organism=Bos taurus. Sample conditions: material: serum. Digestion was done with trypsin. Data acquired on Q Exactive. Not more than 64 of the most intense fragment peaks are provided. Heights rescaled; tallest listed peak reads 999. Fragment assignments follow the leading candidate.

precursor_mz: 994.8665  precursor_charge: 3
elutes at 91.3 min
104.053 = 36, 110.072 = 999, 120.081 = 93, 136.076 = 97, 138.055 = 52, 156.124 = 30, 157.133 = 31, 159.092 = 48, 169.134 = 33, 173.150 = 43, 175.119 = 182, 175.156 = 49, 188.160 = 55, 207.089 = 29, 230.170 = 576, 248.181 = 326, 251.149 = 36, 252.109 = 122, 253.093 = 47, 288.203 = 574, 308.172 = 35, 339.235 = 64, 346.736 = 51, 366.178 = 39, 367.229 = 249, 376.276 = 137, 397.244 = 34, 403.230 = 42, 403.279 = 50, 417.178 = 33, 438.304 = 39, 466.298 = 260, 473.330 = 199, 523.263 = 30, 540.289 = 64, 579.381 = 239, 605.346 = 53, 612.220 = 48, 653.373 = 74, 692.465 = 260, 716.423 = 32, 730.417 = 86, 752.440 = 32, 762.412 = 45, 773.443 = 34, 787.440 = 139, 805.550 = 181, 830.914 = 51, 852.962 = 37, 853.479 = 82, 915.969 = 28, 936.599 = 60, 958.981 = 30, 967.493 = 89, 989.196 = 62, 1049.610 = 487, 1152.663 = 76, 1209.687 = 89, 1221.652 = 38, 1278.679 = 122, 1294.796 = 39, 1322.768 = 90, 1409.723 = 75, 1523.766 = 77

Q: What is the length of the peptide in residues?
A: It has 25 residues.

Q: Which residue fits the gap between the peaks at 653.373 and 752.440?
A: Measured gap 99.067 versus residue mass 99.068: a match to valine (V).

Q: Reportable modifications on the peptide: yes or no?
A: The answer is yes: a TMT 6/10/11-plex tag on the N-terminus.

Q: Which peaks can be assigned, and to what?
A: 175.119 = y(1)+ +R, 288.203 = y(2)+ +I, 403.230 = y(3)+ +D, 540.289 = y(4)+ +H, 653.373 = y(5)+ +I, 752.440 = y(6)+ +V, 1049.610 = y(9)+ +PVT, 1221.652 = y(11)+ +GD, 1278.679 = y(12)+ +G, 1409.723 = y(13)+ +M, 1523.766 = y(14)+ +N, 830.914 = y(15)++ +H, 915.969 = y(17)++ +GL, 367.229 = b(1)+ +(tmt)-H, 466.298 = b(2)+ +V, 579.381 = b(3)+ +I, 692.465 = b(4)+ +I, 346.736 = b(4)++, 805.550 = b(5)+ +I, 403.279 = b(5)++, 936.599 = b(6)+ +M, 1152.663 = b(8)+ +TD, 1209.687 = b(9)+ +G, 605.346 = b(9)++, 1322.768 = b(10)+ +L, 730.417 = b(11)++ +H, 787.440 = b(12)++ +N, 852.962 = b(13)++ +M, 967.493 = b(16)++ +GGD, 523.263 = y(4)-NH3+, 958.981 = b(16)-NH3++, 339.235 = a(1)+, 438.304 = a(2)+, 989.196 = parent-NH3+++, 251.149 = internal-LH, 252.109 = internal-HN, 253.093 = internal-HD, 308.172 = internal-GLH, 366.178 = internal-IHD, 397.244 = internal-PVTV, 104.053 = imm M, 110.072 = imm H, 230.170 = whole tag

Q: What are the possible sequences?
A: (tmt)-HVIIIMTDGLHNMGGDPVTVIHDIR (0.99)